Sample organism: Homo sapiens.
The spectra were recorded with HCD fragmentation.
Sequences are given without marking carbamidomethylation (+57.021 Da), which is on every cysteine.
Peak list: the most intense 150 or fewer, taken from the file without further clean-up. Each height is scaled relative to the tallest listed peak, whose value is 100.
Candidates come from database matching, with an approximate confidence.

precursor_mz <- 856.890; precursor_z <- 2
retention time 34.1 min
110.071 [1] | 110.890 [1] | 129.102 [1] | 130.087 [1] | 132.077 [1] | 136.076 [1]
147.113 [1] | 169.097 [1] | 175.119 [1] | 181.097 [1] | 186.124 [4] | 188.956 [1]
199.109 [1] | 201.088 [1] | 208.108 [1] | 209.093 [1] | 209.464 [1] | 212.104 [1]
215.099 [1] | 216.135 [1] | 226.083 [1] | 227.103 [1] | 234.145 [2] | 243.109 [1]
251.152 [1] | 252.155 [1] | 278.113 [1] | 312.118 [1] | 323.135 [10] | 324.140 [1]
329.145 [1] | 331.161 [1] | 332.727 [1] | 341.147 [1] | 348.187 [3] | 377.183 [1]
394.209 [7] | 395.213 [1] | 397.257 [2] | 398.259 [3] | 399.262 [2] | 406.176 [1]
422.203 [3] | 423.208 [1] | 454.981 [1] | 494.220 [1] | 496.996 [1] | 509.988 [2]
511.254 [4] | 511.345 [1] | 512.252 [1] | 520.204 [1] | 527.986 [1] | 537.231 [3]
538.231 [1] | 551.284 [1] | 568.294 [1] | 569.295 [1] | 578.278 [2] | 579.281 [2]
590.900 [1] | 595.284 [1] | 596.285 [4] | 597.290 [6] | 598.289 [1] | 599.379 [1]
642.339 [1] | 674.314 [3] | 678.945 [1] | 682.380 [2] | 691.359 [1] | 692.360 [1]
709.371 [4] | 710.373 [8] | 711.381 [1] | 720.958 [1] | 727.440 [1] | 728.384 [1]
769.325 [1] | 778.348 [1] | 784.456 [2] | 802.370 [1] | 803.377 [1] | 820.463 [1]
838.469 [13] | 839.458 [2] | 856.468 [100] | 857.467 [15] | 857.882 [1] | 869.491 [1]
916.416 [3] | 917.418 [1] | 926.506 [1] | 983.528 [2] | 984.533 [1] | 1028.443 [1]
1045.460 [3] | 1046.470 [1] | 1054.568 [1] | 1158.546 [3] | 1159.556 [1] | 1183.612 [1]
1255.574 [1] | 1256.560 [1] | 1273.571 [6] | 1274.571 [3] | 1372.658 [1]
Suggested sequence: EPNVDLENQYYNSK (99%)
Calculated mass: 1711.7689 Da | Share of listed intensity explained: 22% | From protein: COP9 signalosome complex subunit 2 (COPS2, P61201) | Position in protein: 27-40 | Taxon: Homo sapiens
Interpreted peaks:
147.113	y1 +K
234.145	y2 +S
348.187	y3 +N
511.254	y4 +Y
674.314	y5 +Y
802.370	y6 +Q
916.416	y7 +N
1045.460	y8 +E
1158.546	y9 +L
1273.571	y10 +D
227.103	b2 +EP
341.147	b3 +N
129.102	y1-H2O
130.087	y1-NH3
216.135	y2-H2O
331.161	y3-NH3
494.220	y4-NH3
1028.443	y8-NH3
209.093	b2-H2O
323.135	b3-H2O
422.203	b4-H2O
537.231	b5-H2O
199.109	a2
329.145	int NVD
406.176	int NQY
136.076	immonium Y
324.140	b3-H2O iso1
423.208	b4-H2O iso1
538.231	b5-H2O iso1
803.377	y6 iso1
917.418	y7 iso1
1046.470	y8 iso1
1159.556	y9 iso1
1274.571	y10 iso1